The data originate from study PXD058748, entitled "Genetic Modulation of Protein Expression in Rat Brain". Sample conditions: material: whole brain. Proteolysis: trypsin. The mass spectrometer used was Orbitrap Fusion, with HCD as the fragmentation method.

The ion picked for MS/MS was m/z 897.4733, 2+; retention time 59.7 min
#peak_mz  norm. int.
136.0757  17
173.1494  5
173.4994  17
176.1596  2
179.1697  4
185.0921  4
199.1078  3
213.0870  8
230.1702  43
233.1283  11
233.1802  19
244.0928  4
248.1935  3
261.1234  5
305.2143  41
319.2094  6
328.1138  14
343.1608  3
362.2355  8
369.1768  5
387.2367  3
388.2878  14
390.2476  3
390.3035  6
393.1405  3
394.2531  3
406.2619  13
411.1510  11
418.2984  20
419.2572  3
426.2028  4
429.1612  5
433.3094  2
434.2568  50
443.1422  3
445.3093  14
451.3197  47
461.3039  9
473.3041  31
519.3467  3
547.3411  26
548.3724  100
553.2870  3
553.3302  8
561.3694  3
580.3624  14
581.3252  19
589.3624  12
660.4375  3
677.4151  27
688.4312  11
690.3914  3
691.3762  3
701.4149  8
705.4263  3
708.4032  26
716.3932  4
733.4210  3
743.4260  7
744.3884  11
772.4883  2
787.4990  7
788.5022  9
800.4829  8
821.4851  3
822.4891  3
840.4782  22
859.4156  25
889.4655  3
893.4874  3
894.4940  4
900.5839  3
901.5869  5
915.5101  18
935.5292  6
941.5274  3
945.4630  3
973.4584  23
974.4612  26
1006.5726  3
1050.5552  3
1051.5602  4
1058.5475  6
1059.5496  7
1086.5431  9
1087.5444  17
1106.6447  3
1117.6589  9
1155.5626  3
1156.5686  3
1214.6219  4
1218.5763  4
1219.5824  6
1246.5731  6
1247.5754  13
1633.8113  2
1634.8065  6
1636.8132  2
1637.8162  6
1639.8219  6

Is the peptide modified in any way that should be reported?
Yes. The peptide carries the following: a TMTpro tag on the N-terminus, carbamidomethylation on C7 and a TMTpro tag on K9.

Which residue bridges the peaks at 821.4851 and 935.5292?
The residue mass of asparagine (N) is 114.0429, which matches the gap of 114.0441.

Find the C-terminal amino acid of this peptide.
Lysine (K)

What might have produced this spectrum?
(tmtpro)-EFYDNLC(cam)PK(tmtpro)
Assignment confidence: confident, 99%

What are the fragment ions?
imm(Y) (136.0757), tag ion (305.2143), int. DNL (343.1608), int. YDN (393.1405), a1 (406.2619), y1-H2O (433.3094), b1 (434.2568), y1 (451.3197), y2 (548.3724), a2 (553.3302), b2 (581.3252), y3-H2O (690.3914), y3-NH3 (691.3762), y3 (708.4032), a3 (716.3932), b3 (744.3884), y4 (821.4851), b4 (859.4156), y5 (935.5292), a5 (945.4630), b5 (973.4584), b5 iso1 (974.4612), y6 (1050.5552), a6 (1058.5475), a6 iso1 (1059.5496), b6 (1086.5431), a7 (1218.5763), a7 iso1 (1219.5824), b7 (1246.5731)